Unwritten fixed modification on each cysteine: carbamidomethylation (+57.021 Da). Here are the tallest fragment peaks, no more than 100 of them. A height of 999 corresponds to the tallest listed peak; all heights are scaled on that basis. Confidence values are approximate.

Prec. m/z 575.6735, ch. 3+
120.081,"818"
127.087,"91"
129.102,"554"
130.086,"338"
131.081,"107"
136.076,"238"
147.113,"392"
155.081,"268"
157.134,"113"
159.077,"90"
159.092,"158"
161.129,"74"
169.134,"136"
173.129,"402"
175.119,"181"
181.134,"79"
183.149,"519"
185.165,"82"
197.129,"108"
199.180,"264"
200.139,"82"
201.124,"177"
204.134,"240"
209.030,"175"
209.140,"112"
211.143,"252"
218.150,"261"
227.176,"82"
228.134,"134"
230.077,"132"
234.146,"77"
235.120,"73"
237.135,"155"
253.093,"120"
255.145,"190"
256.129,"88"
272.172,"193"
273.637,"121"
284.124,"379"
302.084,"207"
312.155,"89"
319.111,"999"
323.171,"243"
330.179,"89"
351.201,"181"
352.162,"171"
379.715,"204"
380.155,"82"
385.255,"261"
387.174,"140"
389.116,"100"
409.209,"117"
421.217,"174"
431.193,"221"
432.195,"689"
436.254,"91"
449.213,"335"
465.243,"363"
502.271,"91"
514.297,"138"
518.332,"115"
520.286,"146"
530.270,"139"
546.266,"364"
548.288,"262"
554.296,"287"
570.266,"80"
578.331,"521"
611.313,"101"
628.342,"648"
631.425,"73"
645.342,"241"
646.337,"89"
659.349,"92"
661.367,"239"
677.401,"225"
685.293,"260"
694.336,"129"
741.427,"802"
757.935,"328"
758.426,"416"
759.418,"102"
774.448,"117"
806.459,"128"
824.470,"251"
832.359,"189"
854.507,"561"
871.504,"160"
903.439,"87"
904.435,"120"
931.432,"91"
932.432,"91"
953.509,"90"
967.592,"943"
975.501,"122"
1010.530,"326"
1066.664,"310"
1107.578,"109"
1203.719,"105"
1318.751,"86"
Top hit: LPPVDHVLILNELPR
Probability: 0.99
Modifications: none
Formula: C80H133N21O21
Intensity explained: 38%
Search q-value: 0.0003
Observed mass: 1723.999 Da
Residues whose order the peaks leave open: P3-V4
Assigned peaks: y1 at 175.119; a2 at 183.149; b2 at 211.143; y2-NH3 at 255.145; y2 at 272.172; int(PVD) at 312.155; b6²⁺ at 330.179; int(VDH) at 352.162; b7²⁺ at 379.715; y3 at 385.255; int(PPVD) at 409.209; b8²⁺ at 436.254; int(PVDH) at 449.213; int(DHVL) at 465.243; y4 at 514.297; int(PPVDH) at 546.266; y5-NH3 at 611.313; y5 at 628.342; b6 at 659.349; int(PVDHVL) at 661.367; y6 at 741.427; y13²⁺ at 757.935; b7 at 758.426; y14²⁺ at 806.459; y7 at 854.507; b8 at 871.504; y8 at 967.592; y9 at 1066.664; y10 at 1203.719; y11 at 1318.751

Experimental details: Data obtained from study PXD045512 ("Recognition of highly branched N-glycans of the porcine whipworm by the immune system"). The specimen is from Trichuris suis. Digestion protease: trypsin. Measured on Q Exactive.